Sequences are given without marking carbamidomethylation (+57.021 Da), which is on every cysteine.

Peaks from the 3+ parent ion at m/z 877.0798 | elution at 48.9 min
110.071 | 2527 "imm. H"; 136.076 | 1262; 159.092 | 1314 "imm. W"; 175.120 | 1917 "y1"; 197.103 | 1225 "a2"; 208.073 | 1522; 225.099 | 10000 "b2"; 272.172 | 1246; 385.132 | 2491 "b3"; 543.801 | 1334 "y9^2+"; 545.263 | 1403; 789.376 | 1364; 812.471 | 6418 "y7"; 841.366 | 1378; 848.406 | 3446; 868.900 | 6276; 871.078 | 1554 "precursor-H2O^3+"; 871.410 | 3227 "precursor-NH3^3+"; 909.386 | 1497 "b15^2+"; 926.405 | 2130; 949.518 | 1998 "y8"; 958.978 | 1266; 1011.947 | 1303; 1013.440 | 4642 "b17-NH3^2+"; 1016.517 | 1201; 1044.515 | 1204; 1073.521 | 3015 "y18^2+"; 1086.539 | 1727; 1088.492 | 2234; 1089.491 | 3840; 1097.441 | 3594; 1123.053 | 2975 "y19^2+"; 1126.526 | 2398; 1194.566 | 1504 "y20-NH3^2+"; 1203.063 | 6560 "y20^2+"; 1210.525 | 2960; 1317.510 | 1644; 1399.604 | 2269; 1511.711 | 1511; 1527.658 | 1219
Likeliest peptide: SHCVDDNSWTLVEHHPQLGLER - strong
Molecular formula: C112H169N35O37S
Calculated monoisotopic mass: 2628.2139 Da
Explained intensity: 53%
Cleavages seen: 7 of 21
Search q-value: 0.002
Protein match: Growth factor receptor-bound protein 10 (Grb10, Q60760)
Observed mass: 2628.218 Da
Order taken from the database: S1-H2, D5-E13, P16-E21

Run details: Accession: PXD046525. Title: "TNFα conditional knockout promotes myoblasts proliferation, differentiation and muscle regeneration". This sample is of Mus musculus origin. Sample conditions: material: primary myoblasts; genotype: floxed control (Tnf flox); time: 2 days differentiation; extract: cytoplasmic protein fraction. Protein digestion was performed with trypsin. The instrument was Orbitrap Exploris 480, and the fragmentation method was HCD.